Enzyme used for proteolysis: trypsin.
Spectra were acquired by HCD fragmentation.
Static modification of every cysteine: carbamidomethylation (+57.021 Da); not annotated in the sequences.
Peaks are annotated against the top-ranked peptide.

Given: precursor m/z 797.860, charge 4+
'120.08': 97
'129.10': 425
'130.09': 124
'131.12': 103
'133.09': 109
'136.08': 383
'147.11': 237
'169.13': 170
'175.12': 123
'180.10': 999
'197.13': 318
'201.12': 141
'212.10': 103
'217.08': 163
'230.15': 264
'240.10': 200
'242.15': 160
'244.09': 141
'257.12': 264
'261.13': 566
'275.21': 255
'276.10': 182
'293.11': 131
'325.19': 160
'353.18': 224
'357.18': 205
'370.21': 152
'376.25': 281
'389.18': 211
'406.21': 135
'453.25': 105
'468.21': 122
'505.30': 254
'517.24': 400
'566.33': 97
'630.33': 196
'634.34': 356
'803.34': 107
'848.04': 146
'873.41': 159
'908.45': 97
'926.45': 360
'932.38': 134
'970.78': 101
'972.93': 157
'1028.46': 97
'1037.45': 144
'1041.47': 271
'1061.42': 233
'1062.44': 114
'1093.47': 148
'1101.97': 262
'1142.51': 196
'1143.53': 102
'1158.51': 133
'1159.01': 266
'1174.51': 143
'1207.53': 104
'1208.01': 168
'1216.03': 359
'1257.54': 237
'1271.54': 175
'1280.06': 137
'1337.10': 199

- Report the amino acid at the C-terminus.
  Lysine (K)

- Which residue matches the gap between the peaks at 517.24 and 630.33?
  The residue mass of leucine or isoleucine (L/I) is 113.08, which matches the gap of 113.09.

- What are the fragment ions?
  147.11 → y1 +K
275.21 → y2 +K
376.25 → y3 +T
505.30 → y4 +E
634.34 → y5 +E
926.45 → y7 +EY
1041.47 → y8 +D
1142.51 → y9 +T
1257.54 → y10 +D
972.93 → y15(2+)
1037.45 → y16(2+) +E
1101.97 → y17(2+) +E
1158.51 → y18(2+) +L
1216.03 → y19(2+) +D
1280.06 → y20(2+) +Q
261.13 → b2 +LM(+15.99)
389.18 → b3 +Q
517.24 → b4 +Q
630.33 → b5 +L
873.41 → b7 +QD
129.10 → y1-H2O
130.09 → y1-NH3
1271.54 → y20-NH3(2+)
197.13 → b2-CH4SO
325.19 → b3-CH4SO
453.25 → b4-CH4SO
566.33 → b5-CH4SO
217.08 → internal DT
230.15 → internal TK
242.15 → internal QL
244.09 → internal QD
257.12 → internal QQ
276.10 → internal M(+15.99)Q
293.11 → internal EY
357.18 → internal LQD
370.21 → internal QQL
136.08 → imm(Y)
1159.01 → y18(2+) M+1

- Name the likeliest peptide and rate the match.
  - LM(+15.99)QQLQDLEECREELDTDEYEETKK, confident

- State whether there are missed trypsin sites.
  Yes: after R12 and K24 (2 in all).

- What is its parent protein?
  Protein LZIC (LZIC, Q8WZA0), residues 23 to 47.